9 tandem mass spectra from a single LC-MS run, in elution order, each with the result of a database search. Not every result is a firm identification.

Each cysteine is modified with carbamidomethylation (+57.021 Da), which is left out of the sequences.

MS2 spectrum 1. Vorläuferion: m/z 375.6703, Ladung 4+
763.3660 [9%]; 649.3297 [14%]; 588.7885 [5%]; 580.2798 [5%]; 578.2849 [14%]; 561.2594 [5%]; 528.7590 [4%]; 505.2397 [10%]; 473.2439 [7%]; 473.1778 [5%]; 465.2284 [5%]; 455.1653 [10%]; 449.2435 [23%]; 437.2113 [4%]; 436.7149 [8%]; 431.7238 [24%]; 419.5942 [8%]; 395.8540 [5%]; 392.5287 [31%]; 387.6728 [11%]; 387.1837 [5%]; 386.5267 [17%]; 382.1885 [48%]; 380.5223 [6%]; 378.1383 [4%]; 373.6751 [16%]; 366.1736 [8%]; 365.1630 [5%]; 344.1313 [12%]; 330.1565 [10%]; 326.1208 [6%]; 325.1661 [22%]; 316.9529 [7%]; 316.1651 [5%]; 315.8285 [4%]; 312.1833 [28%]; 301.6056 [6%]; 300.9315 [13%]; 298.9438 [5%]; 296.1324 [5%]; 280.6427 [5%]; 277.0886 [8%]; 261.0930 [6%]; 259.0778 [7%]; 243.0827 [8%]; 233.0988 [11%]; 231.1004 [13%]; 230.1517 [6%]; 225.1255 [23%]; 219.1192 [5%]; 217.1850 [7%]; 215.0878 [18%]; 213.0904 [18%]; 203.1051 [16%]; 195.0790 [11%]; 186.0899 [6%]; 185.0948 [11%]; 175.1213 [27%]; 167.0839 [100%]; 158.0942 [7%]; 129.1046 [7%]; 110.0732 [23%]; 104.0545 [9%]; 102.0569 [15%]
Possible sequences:
1. EMTEM[Oxidation]VNAEHHR (fairly high, 95%)
Modified residues: oxidation on M5 | Elemental formula: C59H94N20O22S2 | Matched intensity: 56% | Cleavages seen: 9 of 11 | Neutral mass: 1498.652 Da
Fragment matches: 175.12 y1; 312.18 y2; 449.24 y3; 225.13 y3^2+; 578.28 y4; 649.33 y5; 325.17 y5^2+; 763.37 y6; 382.19 y6^2+; 431.72 y7^2+; 505.24 y8^2+; 261.09 b2; 158.09 y1-NH3; 561.26 y4-NH3; 280.64 y4-H2O^2+; 316.17 y5-H2O^2+; 373.68 y6-NH3^2+; 473.24 y8-CH4SO^2+; 243.08 b2-H2O; 344.13 b3-H2O; 473.18 b4-H2O; 102.06 a1; 233.10 a2; 186.09 int(NA); 203.11 int(TE-CO); 213.09 int(TE-H2O); 231.10 int(TE); 259.08 int(EM[Oxidation]-H2O); 277.09 int(EM[Oxidation]); 378.14 int(TEM[Oxidation]); 104.05 imm M; 110.07 imm H

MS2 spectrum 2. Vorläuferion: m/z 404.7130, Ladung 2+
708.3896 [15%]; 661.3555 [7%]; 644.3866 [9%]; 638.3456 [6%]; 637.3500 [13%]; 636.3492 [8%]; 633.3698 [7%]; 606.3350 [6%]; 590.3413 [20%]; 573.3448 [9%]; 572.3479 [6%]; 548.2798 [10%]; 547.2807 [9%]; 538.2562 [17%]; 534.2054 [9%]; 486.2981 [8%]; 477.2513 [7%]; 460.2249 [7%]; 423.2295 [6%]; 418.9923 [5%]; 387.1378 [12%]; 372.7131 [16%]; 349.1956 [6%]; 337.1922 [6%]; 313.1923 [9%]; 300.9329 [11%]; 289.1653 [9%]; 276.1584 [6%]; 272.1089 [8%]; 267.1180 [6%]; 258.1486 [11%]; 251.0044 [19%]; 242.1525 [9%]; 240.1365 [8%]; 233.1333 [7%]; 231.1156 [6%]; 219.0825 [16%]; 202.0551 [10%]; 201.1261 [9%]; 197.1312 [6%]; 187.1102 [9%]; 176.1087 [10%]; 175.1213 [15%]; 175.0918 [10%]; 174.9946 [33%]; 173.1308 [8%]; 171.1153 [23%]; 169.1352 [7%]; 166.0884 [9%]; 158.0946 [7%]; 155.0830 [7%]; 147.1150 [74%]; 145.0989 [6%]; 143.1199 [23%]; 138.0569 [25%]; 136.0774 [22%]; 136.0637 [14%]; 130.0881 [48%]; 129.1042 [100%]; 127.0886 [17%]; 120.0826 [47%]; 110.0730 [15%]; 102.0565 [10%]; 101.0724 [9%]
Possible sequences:
1. AM[Oxidation]IQAMK (fairly high, 95%)
Modified residues: oxidation on M2 | Elemental formula: C33H61N9O10S2 | Matched intensity: 34% | Cleavages seen: 4 of 6 | Neutral mass: 807.411 Da
Fragment matches: 147.12 y1; 349.20 y3; 477.25 y4; 590.34 y5; 219.08 b2; 460.22 b4; 129.10 y1-H2O; 130.09 y1-NH3; 155.08 b2-CH4SO; 372.71 prec-CH4SO^2+; 101.07 imm Q

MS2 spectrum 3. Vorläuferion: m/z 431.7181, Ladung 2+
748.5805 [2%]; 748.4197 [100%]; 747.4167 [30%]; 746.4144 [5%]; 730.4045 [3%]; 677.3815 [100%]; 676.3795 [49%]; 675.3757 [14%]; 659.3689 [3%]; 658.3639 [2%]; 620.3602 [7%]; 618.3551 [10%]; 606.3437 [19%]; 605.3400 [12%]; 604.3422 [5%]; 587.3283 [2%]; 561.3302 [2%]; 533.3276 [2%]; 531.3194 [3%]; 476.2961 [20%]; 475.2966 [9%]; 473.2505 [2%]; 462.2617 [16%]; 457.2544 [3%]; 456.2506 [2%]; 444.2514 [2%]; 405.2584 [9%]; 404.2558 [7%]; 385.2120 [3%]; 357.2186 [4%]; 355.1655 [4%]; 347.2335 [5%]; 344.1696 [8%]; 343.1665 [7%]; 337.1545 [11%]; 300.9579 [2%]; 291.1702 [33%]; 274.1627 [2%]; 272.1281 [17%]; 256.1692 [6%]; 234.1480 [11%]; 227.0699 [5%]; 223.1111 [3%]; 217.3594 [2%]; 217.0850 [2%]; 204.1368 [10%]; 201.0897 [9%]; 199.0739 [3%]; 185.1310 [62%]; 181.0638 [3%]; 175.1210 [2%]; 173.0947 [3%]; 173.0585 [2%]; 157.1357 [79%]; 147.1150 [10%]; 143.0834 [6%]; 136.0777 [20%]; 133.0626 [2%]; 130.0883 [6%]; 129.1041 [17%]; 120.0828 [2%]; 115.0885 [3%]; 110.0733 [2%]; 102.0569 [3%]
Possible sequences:
1. EDGVDLSK (fairly high, 90%)
Modified residues: none | Elemental formula: C35H59N9O16 | Matched intensity: 11% | Cleavages seen: 6 of 7 | Neutral mass: 861.422 Da
Fragment matches: 147.12 y1; 234.15 y2; 347.23 y3; 462.26 y4; 561.33 y5; 618.36 y6; 129.10 y1-H2O; 130.09 y1-NH3; 444.25 y4-H2O; 227.07 b2-H2O; 102.06 a1; 217.09 a2
Probably mixed in: IAAEAISGK (2+), giving 185.13 b2; 204.14 y2; 256.17 b3; 291.17 y3; 385.21 b4; 404.26 y4; 456.25 b5; 475.30 y5; 604.34 y6; 675.38 y7; 746.41 y8

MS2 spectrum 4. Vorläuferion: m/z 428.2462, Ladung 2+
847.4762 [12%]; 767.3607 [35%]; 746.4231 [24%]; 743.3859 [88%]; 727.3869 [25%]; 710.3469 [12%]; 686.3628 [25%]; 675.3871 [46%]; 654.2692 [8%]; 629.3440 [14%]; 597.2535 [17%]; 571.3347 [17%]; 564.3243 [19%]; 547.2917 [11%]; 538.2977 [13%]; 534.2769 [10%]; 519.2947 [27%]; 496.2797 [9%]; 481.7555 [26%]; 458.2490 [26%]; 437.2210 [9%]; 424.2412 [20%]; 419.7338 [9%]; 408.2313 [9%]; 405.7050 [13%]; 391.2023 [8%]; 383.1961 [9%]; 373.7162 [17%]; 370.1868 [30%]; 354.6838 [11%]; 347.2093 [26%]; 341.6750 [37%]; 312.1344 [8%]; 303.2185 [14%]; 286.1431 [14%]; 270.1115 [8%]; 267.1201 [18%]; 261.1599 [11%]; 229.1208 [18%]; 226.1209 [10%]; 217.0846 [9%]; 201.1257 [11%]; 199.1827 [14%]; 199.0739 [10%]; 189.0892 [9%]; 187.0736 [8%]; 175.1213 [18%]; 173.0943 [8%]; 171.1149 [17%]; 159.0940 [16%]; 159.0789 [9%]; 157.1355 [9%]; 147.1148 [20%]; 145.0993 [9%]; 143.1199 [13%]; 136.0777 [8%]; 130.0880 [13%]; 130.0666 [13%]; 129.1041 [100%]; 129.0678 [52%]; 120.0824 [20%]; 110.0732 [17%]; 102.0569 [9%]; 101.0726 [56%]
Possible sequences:
1. KYGVFNK (fairly high, 90%)
Modified residues: none | Elemental formula: C41H62N10O10 | Matched intensity: 21% | Cleavages seen: 5 of 6 | Neutral mass: 854.478 Da
Fragment matches: 147.11 y1; 261.16 y2; 408.23 y3; 564.32 y5; 727.39 y6; 129.10 y1-H2O; 130.09 y1-NH3; 391.20 y3-NH3; 547.29 y5-NH3; 419.73 prec-NH3^2+; 120.08 imm F; 136.08 imm Y

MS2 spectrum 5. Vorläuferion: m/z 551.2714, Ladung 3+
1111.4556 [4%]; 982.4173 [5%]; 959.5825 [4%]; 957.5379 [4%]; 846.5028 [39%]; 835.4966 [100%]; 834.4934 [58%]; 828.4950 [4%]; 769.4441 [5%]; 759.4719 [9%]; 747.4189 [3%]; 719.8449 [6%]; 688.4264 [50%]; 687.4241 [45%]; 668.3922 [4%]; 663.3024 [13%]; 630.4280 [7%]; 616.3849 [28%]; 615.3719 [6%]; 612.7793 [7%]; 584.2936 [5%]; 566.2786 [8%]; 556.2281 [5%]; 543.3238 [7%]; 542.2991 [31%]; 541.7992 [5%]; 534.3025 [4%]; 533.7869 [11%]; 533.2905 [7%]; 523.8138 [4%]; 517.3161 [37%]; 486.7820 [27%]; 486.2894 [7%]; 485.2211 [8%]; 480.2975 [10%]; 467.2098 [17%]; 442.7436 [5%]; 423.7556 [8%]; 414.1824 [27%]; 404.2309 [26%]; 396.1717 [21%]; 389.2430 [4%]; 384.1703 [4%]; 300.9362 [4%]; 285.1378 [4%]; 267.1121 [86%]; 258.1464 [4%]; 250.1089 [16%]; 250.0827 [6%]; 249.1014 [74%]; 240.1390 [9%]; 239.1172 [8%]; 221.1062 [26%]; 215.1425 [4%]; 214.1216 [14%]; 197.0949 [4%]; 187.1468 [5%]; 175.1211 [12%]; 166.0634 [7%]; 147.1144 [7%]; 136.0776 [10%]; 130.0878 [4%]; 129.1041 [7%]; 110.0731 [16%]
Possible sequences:
1. VNITLECTECKER (fairly high, 90%)
Modified residues: only the fixed ones | Elemental formula: C66H114N20O25S2 | Matched intensity: 7% | Cleavages seen: 6 of 12 | Neutral mass: 1650.792 Da
Fragment matches: 175.12 y1; 982.42 y7; 1111.46 y8; 556.23 y8^2+; 612.78 y9^2+; 663.30 y10^2+; 719.84 y11^2+; 214.12 b2; 197.09 b2-NH3

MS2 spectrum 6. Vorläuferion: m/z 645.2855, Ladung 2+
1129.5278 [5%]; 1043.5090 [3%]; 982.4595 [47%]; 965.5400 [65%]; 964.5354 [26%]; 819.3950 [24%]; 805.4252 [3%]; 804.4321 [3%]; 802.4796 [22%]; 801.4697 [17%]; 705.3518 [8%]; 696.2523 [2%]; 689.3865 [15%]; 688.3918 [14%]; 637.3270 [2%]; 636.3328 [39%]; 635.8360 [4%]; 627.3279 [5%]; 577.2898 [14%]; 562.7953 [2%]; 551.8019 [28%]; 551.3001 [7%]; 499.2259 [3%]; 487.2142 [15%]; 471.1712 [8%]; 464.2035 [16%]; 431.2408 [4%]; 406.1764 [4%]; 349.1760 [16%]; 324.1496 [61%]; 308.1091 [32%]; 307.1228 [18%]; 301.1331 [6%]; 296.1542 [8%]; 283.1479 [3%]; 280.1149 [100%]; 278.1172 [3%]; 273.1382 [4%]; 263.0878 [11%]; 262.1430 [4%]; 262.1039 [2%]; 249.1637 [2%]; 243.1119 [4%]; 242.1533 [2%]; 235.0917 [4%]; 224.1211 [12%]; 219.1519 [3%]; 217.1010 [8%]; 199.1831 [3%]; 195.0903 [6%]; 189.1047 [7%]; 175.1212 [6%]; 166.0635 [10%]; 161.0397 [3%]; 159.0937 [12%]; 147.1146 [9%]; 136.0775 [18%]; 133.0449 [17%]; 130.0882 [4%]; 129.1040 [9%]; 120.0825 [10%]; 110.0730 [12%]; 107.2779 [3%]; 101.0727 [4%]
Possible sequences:
1. CFYNQLDSDK (high, 99%)
Modified residues: only the fixed ones | Elemental formula: C55H80N14O20S | Matched intensity: 42% | Cleavages seen: 9 of 9 | Neutral mass: 1288.556 Da
Fragment matches: 147.11 y1; 262.14 y2; 349.18 y3; 464.20 y4; 577.29 y5; 705.35 y6; 819.40 y7; 982.46 y8; 1129.53 y9; 308.11 b2; 471.17 b3; 129.10 y1-H2O; 130.09 y1-NH3; 696.25 b5-NH3; 133.04 a1; 280.11 a2; 406.18 int(YNQ); 101.07 imm Q; 120.08 imm F; 136.08 imm Y

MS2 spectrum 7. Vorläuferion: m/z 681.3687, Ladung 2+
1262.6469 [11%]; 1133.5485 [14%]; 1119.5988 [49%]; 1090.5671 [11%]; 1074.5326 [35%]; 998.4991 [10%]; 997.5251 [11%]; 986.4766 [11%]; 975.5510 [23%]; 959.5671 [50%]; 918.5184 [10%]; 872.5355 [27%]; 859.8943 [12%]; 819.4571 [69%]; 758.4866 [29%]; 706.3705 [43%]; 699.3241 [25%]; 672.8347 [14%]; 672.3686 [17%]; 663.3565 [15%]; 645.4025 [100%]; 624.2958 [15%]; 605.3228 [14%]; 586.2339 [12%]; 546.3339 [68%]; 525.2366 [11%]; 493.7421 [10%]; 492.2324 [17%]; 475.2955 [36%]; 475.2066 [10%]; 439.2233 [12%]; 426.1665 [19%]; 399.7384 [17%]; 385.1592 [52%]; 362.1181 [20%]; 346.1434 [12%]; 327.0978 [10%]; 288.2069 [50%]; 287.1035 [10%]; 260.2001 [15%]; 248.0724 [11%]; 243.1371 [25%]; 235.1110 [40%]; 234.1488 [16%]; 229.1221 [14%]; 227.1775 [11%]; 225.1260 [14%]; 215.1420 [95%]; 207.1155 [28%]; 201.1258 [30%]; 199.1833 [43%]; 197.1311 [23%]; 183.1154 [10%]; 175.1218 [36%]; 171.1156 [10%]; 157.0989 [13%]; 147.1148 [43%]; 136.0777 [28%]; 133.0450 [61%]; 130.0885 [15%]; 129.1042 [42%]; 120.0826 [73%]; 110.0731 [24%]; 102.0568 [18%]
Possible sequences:
1. EICSNIVASQIK (high, 99%)
Modified residues: only the fixed ones | Elemental formula: C57H100N16O20S | Matched intensity: 48% | Cleavages seen: 9 of 11 | Neutral mass: 1360.723 Da
Fragment matches: 147.11 y1; 260.20 y2; 475.30 y4; 546.33 y5; 645.40 y6; 758.49 y7; 872.54 y8; 959.57 y9; 1119.60 y10; 243.14 b2; 129.10 y1-H2O; 130.09 y1-NH3; 225.13 b2-H2O; 385.16 b3-H2O; 586.23 b5-H2O; 699.32 b6-H2O; 102.06 a1; 215.14 a2; 672.37 prec-H2O^2+; 362.12 int(CSN); 475.21 int(ICSN); 133.05 imm C(cam)

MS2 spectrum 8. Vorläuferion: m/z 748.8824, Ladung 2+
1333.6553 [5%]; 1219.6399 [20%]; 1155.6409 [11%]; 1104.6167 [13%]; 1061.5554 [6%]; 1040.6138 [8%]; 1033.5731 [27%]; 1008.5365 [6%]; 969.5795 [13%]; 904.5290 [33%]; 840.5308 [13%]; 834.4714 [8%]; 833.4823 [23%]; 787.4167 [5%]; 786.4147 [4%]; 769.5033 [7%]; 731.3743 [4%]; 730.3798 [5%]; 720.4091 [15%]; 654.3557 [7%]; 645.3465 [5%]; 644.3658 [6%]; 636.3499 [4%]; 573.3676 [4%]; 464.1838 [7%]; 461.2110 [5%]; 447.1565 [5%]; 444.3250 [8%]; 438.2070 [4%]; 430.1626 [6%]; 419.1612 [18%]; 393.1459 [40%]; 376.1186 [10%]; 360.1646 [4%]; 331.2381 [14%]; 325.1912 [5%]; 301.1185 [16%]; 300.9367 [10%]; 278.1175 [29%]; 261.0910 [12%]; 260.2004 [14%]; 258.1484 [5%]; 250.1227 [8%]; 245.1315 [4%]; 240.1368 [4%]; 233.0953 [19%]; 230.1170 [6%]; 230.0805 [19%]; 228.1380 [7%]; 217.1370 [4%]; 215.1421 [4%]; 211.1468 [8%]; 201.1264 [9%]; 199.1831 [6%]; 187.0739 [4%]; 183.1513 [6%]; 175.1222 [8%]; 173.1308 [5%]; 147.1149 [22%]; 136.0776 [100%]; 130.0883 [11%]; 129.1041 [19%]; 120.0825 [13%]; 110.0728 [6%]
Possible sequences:
1. YNDAEALM[Oxidation]ELALK (high, 99%)
Modified residues: oxidation on M8 | Elemental formula: C65H105N15O23S | Matched intensity: 67% | Cleavages seen: 10 of 12 | Neutral mass: 1495.750 Da
Fragment matches: 147.11 y1; 260.20 y2; 331.24 y3; 444.33 y4; 573.37 y5; 720.41 y6; 904.53 y8; 1033.57 y9; 1104.62 y10; 1219.64 y11; 278.12 b2; 393.15 b3; 464.18 b4; 129.10 y1-H2O; 130.09 y1-NH3; 840.53 y8-CH4SO; 969.58 y9-CH4SO; 1040.61 y10-CH4SO; 1155.64 y11-CH4SO; 261.09 b2-NH3; 376.12 b3-NH3; 447.16 b4-NH3; 250.12 a2; 187.07 int(DA); 230.08 int(ND); 301.12 int(NDA); 430.16 int(NDAE); 461.21 int(EALM[Oxidation]); 136.08 imm Y

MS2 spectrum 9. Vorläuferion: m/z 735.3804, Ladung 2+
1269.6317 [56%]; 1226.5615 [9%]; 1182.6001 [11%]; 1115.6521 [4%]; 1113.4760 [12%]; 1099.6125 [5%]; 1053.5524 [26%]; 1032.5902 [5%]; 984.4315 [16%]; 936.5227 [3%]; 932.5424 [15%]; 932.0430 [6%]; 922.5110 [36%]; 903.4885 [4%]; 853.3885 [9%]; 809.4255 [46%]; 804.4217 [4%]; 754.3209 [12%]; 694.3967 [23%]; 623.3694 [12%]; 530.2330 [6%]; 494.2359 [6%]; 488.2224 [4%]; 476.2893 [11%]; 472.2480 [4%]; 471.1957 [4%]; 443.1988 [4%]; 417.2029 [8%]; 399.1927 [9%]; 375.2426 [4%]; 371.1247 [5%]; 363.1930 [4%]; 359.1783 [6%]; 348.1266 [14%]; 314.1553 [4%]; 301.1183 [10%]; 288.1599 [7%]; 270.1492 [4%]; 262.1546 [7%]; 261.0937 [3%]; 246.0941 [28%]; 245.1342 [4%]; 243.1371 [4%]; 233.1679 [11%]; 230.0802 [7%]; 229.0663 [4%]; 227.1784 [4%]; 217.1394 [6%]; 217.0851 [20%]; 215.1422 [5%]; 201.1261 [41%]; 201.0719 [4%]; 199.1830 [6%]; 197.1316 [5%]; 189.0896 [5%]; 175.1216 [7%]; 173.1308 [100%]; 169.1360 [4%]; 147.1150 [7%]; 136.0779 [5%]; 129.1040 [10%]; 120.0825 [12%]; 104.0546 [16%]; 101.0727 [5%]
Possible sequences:
1. TVSEMIDAFTISR (medium, 65%)
2. TVSEMIDAFTLSR (very low, 30%)
Leucine and isoleucine cannot be told apart here.
Neutral mass: 1468.746 Da
Fragment matches, assuming the first: 175.12 y1; 262.15 y2; 375.24 y3; 476.29 y4; 694.40 y6; 809.43 y7; 922.51 y8; 1053.55 y9; 1182.60 y10; 1269.63 y11; 201.13 b2; 288.16 b3; 417.20 b4; 270.15 b3-H2O; 399.19 b4-H2O; 530.23 b5-H2O; 173.13 a2; 189.09 int(SE-CO); 197.13 int(TI-H2O); 215.14 int(TI); 217.09 int(SE); 217.14 int(MI-CO); 245.13 int(MI); 261.09 int(EM); 348.13 int(SEM); 104.05 imm M; 120.08 imm F
Probably mixed in: MNLEMVMEMTDK (2+), giving 147.12 y1; 246.09 b2; 359.18 b3; 363.19 y3; 488.22 b4; 494.24 y4; 754.32 y6; 853.39 y7; 984.43 y8; 1113.48 y9; 1226.56 y10

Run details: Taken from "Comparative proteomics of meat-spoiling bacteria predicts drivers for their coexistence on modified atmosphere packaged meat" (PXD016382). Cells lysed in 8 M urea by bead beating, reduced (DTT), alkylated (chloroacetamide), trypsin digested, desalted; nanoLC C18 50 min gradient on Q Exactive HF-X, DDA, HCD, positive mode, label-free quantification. Sample details: material: bacterial cells; medium: meat simulation medium; time: exponential growth phase. Digestion of the proteins employed trypsin. Acquisition: HCD on Q Exactive HF-X.